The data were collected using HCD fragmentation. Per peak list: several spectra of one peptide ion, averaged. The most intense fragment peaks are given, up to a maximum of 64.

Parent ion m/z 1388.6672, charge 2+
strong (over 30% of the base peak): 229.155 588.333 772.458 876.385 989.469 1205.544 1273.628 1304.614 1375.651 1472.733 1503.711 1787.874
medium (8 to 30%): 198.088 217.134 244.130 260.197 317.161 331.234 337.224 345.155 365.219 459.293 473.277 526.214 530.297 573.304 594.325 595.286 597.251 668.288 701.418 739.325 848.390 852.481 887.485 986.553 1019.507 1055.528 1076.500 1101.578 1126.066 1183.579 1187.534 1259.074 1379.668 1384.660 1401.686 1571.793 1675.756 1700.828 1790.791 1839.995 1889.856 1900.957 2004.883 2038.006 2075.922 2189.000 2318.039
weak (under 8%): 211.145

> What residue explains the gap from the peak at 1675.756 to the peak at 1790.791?
gap=115.035; residue=aspartate (D); residue mass=115.027

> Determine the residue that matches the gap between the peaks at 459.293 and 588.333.
The peaks are 129.040 apart, matching glutamate (E) with residue mass 129.043.

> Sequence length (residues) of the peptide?
The peptide is 27 residues long.

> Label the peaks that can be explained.
260.197 [y2+]; 331.234 [y3+]; 459.293 [y4+]; 588.333 [y5+]; 701.418 [y6+]; 772.458 [y7+]; 887.485 [y8+]; 986.553 [y9+]; 1101.578 [y10+]; 1273.628 [y12+]; 1401.686 [y13+]; 1472.733 [y14+]; 1571.793 [y15+]; 1700.828 [y16+]; 1787.874 [y17+]; 1900.957 [y18+]; 2038.006 [y19+]; 1019.507 [y19++]; 1126.066 [y22++]; 1183.579 [y23++]; 526.214 [b5+]; 597.251 [b6+]; 668.288 [b7+]; 739.325 [b8+]; 876.385 [b9+]; 989.469 [b10+]; 1076.500 [b11+]; 1205.544 [b12+]; 1304.614 [b13+]; 1375.651 [b14+]; 1503.711 [b15+]; 1675.756 [b17+]; 1790.791 [b18+]; 1889.856 [b19+]; 2004.883 [b20+]; 2075.922 [b21+]; 2189.000 [b22+]; 2318.039 [b23+]; 1259.074 [b25++]; 1384.660 [y13-NH3+]; 1187.534 [b12-H2O+]; 848.390 [a9+]; 1379.668 [prec-H2O++]

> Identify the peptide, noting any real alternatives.
Q[-17.0265]AIDDAAAHLSEVAQGDDVDAIEQAIK
Confidence: 99%